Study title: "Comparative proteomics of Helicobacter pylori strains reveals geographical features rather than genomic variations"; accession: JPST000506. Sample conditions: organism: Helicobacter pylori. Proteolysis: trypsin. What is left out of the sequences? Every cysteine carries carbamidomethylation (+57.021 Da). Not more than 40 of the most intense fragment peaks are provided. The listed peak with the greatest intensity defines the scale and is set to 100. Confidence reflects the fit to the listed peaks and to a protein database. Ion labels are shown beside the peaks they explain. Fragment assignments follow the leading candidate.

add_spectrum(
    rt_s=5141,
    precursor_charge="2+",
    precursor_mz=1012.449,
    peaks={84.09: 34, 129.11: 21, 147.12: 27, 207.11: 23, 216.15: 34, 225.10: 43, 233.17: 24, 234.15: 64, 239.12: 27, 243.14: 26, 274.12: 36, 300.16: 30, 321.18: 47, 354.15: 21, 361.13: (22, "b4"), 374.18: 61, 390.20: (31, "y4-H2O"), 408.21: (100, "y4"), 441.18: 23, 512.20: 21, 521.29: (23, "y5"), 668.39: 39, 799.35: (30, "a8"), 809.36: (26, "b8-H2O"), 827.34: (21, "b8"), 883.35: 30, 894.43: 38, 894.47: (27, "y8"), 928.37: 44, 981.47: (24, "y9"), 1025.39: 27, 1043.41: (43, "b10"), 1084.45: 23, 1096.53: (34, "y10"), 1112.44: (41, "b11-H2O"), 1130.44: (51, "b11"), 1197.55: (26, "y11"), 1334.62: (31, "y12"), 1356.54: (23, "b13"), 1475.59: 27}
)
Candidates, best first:
- SSGELESHTDSPEFISSSK	99%
Modified residues: none; Elemental formula: C84H130N22O36; Theoretical neutral mass: 2022.9018 Da; Explained intensity: 41%; Precursor neutral mass: 2022.883 Da; Stretches of unproven order: S1-E4, L5-S7, P12-E13, S16-K19